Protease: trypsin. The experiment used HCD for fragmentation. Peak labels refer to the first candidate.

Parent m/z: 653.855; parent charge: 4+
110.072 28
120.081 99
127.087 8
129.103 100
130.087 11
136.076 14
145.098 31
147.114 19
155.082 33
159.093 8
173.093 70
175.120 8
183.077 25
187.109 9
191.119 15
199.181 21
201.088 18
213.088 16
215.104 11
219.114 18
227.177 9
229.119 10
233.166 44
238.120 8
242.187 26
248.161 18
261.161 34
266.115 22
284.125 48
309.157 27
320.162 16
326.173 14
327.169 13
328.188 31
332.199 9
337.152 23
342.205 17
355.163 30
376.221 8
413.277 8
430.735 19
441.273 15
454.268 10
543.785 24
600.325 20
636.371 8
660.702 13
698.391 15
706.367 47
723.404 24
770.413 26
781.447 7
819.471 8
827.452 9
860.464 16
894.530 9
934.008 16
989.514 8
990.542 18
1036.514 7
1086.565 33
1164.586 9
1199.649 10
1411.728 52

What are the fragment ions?
147.114 y1 +K, 248.161 y2 +T, 376.221 y3 +Q, 636.371 y5 +FL, 723.404 y6 +S, 860.464 y7 +H, 430.735 y7++, 989.514 y8 +E, 1086.565 y9 +P, 543.785 y9++, 1199.649 y10 +L, 600.325 y10++, 1411.728 y12 +PD, 706.367 y12++, 770.413 y13++ +K, 934.008 y16++ +DVL, 990.542 y17++ +L, 660.702 y17+++, 698.391 y18+++ +L, 201.088 b2 +EA, 129.103 y1-H2O, 130.087 y1-NH3, 183.077 b2-H2O, 284.125 b3-H2O, 355.163 b4-H2O, 173.093 a2, 187.109 int(DV-CO), 191.119 int(AF-CO), 199.181 int(LL-CO), 213.088 int(PD), 215.104 int(DV), 219.114 int(AF), 227.177 int(LL), 229.119 int(LD), 233.166 int(FL-CO), 242.187 int(LK), 261.161 int(FL), 320.162 int(TAF), 326.173 int(PDL), 328.188 int(LDV), 332.199 int(AFL), 342.205 int(LLD), 441.273 int(LLDV), 454.268 int(LKPD), 110.072 imm(H), 120.081 imm(F)

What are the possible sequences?
EATAFLLDVLKPDLPEHSFLQTK
Match probability: 99%

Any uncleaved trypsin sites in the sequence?
None.